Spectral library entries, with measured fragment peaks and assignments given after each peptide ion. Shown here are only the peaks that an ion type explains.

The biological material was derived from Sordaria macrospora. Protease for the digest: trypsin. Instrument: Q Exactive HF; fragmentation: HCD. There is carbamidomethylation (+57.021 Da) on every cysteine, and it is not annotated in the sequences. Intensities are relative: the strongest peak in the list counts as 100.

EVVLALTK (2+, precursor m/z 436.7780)
72.08 = 100 immonium V, 74.06 = 3 immonium T,
84.05 = 15 immonium E-H2O, 84.08 = 21 immonium K-NH3,
86.10 = 82 immonium L/I, 101.11 = 2 immonium K,
102.06 = 11 a1, 129.10 = 26 y1-H2O,
130.09 = 13 y1-NH3, 147.11 = 28 y1,
157.13 = 11 internal LA-CO, 185.13 = 9 internal LA,
185.17 = 20 internal VL-CO, 197.13 = 5 internal LT-H2O,
201.12 = 65 a2, 211.11 = 12 b2-H2O,
213.16 = 15 internal VL, 215.14 = 13 internal LT,
229.12 = 12 b2, 230.15 = 12 y2-H2O,
248.16 = 46 y2, 284.20 = 19 internal VLA,
286.18 = 3 internal ALT, 298.21 = 3 internal LAL,
310.18 = 9 b3-H2O, 361.25 = 19 y3,
399.26 = 3 internal LALT, 414.27 = 3 y4-H2O,
423.26 = 3 b4-H2O, 432.28 = 34 y4,
545.37 = 27 y5, 644.43 = 16 y6
Confidence: 99%